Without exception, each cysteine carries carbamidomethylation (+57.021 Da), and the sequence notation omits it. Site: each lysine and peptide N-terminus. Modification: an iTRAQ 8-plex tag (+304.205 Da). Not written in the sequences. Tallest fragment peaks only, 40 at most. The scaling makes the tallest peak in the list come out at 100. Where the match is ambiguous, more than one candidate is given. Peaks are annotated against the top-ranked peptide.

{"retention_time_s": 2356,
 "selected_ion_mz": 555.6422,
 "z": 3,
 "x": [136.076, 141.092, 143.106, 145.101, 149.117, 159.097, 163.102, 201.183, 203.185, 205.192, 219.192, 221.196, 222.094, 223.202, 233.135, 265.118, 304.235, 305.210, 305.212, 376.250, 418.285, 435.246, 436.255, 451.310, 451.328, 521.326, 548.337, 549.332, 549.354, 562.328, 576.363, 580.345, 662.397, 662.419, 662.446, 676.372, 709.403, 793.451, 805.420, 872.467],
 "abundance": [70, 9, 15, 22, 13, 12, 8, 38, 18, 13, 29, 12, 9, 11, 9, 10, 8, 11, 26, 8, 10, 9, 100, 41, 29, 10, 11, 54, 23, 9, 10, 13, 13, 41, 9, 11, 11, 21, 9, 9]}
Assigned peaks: 451.310 = y1, 709.403 = y3, 872.467 = y4, 436.255 = b1, 549.332 = b2, 662.419 = b3, 793.451 = b4, 136.076 = imm. Y, 305.212 = whole tag
Call: MILMYEEK
Chance of being right: 99%
PTMs: only the fixed ones | Monoisotopic mass: 1663.9139 Da | Error: -5.5 ppm | Explained intensity: 47% | Cleavages seen: 6 of 7 | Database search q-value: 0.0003

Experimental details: The material is from Felis catus. Conditions of this sample: time: 7 days post-infection. Proteolytic enzyme: trypsin. Mass spectrometer used: TripleTOF 5600.